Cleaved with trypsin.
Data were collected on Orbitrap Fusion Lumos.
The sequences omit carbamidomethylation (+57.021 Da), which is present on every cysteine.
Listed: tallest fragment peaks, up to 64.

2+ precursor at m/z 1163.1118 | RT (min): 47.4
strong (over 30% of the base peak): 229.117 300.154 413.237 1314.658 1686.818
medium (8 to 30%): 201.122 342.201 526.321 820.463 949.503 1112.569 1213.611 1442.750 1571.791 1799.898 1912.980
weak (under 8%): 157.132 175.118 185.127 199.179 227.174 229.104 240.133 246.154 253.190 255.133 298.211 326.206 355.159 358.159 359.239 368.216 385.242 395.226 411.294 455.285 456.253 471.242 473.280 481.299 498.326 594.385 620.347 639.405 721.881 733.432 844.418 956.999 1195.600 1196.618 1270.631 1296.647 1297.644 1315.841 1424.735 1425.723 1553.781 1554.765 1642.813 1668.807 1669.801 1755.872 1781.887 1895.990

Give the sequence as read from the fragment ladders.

The precursor at m/z 1163.1118, charge 2+, has a neutral mass of 2324.209 Da.

For the y series, read from the C-terminus and start from water plus a proton (19.018):
y1 175.118: +156.100 = R
y2 246.154: +71.036 = A
y3 359.239: +113.085 = L/I
y4 473.280: +114.041 = N
y5 620.347: +147.067 = F
y6 733.432: +113.085 = L/I
y7 820.463: +87.031 = S
y8 949.503: +129.040 = E
y9 1112.569: +163.066 = Y
y10 1213.611: +101.042 = T
y11 1314.658: +101.047 = T
y12 1442.750: +128.092 = K
y13 1571.791: +129.041 = E
y14 1686.818: +115.027 = D
y15 1799.898: +113.080 = L/I
y16 1912.980: +113.082 = L/I
Taking the last y ion from MH+ leaves 412.24 = a stretch of undetermined residues

Starting from a proton (1.007), the b series reads from the N-terminus:
b2 229.117: +228.110 = a gap that could be D + L/I, or E + V, or M + P
b3 300.154: +71.037 = A
b4 413.237: +113.083 = L/I
b5 526.321: +113.084 = L/I
b6 639.405: +113.084 = L/I

Putting the steps together: <gap 228.110>ALLLDEKTTYESLFNLAR. This is not a full sequence. Any L could be I.

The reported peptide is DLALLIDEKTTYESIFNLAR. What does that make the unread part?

228.110 = DL (calculated 228.111)
Whole peptide: calculated 2324.226 Da, measured 2324.209.

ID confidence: 99%
Interpreted peaks:
internal LA-CO	157.132
y1	175.118
internal LA	185.127
internal LL-CO	199.179
a2	201.122
internal LL	227.174
b2	229.117
y2	246.154
internal LAL	298.211
b3	300.154
internal LID	342.201
internal IDE	358.159
y3	359.239
a4	385.242
b4-H2O	395.226
internal LALL	411.294
b4	413.237
internal LLID	455.285
y4-NH3	456.253
internal LIDE	471.242
y4	473.280
a5	498.326
b5	526.321
y5	620.347
b6	639.405
y12++	721.881
y6	733.432
y7	820.463
y8	949.503
y16++	956.999
y9	1112.569
y10-H2O	1195.600
y10	1213.611
y11-H2O	1296.647
y11-NH3	1297.644
y11	1314.658
y12-H2O	1424.735
y12-NH3	1425.723
y12	1442.750
y13-H2O	1553.781
y13-NH3	1554.765
y13	1571.791
y14-H2O	1668.807
y14-NH3	1669.801
y14	1686.818
y15-H2O	1781.887
y15	1799.898
y16	1912.980